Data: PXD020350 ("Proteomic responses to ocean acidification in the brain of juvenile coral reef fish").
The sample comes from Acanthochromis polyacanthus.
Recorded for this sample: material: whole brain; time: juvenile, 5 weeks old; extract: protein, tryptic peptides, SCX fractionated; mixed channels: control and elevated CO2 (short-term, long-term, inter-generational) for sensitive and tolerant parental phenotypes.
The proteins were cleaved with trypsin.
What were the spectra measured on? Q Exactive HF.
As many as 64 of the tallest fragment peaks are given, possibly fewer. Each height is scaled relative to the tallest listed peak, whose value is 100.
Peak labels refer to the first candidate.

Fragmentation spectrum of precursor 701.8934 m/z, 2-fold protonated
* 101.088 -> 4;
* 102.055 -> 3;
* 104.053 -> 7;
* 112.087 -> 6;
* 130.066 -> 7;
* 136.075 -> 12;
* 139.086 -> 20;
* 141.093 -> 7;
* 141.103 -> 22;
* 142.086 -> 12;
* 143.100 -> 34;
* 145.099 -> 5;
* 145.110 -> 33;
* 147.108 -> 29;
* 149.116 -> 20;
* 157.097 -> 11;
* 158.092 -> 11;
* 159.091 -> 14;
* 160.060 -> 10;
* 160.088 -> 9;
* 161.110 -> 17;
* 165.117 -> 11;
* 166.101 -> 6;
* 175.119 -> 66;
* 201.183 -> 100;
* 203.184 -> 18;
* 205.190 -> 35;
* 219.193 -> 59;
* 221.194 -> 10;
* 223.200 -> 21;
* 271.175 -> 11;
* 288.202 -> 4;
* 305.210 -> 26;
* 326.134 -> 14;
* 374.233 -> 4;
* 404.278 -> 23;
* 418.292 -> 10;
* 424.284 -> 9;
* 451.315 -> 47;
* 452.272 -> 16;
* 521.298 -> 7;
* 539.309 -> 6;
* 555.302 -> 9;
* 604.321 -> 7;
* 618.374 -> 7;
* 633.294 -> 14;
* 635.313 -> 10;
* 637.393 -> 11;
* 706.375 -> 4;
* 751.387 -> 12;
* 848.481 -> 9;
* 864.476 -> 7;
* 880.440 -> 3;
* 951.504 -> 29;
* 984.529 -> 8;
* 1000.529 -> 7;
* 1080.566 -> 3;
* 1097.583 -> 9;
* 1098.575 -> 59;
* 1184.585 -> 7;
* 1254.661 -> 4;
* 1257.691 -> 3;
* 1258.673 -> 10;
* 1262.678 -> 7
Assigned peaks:
y1	175.119
y2	288.202
y6	604.321
y7	751.387
y8	864.476
y9	951.504
b2	539.309
b7	984.529
y1-NH3	158.092
y2-NH3	271.175
b2-H2O	521.298
b8-H2O	1097.583
a1	424.284
imm(M)	104.053
imm(R-NH3)	112.087
intact tag	305.210
Sequence: (itraq8)-FSLFAGGMLR, probability 99%
Modified residues: an iTRAQ 8-plex tag on the N-terminus; Formula: C58[13C]7H103N16[15N]O15S; Calculated monoisotopic mass: 1401.7745 Da; Bond coverage: 7 of 9; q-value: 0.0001; Measured neutral mass: 1401.772 Da; Residues whose order the peaks leave open: A5-G7